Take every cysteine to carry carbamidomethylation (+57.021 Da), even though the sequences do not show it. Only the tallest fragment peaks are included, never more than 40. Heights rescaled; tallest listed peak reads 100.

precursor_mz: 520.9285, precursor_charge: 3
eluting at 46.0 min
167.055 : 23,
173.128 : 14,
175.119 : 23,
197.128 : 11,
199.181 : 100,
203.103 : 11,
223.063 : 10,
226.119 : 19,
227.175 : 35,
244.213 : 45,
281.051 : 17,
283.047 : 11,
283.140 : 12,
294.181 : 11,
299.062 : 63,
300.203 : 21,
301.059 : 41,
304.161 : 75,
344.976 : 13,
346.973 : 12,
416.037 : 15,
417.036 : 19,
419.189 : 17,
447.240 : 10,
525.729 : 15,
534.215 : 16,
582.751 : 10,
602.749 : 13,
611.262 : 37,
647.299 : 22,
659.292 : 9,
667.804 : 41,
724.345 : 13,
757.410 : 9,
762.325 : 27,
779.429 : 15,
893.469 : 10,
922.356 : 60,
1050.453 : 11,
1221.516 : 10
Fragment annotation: y1 +R at 175.119, y2 +E at 304.161, y3 +D at 419.189, y4 +D at 534.215, y5 +L at 647.299, y6 +D at 762.325, y7 +C at 922.356, y8 +K at 1050.453, y8^2 at 525.729, y9^2 +N at 582.751, y10 +G at 1221.516, y10^2 at 611.262, y11^2 +I at 667.804, y12^2 +L at 724.345, b2 +LL at 227.175, y10-NH3^2 at 602.749, y11-NH3^2 at 659.292, a2 at 199.181
Top hit: LLIGNKCDLDDER
Reliability: firm
PTMs: only the fixed ones | Calculated mass: 1559.7614 Da | Source protein: Rab family GTPase (EHI_108610, A0A8U0WPG2) | Position in protein: 117-129 | Organism: Entamoeba histolytica | Observed mass: 1559.764 Da | Stretches of unproven order: none

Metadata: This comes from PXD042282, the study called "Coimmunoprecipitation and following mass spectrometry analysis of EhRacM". Organism: Entamoeba histolytica HM-1:IMSS. The sample: strain: HM-1:IMSS; material: trophozoites; genotype: empty vector (pEhEx-HA mock); treatment: DSP crosslinking; medium: BIS medium; extract: anti-HA co-immunoprecipitation eluate. Protease for the digest: trypsin. Note that the instrument was Orbitrap Fusion Lumos.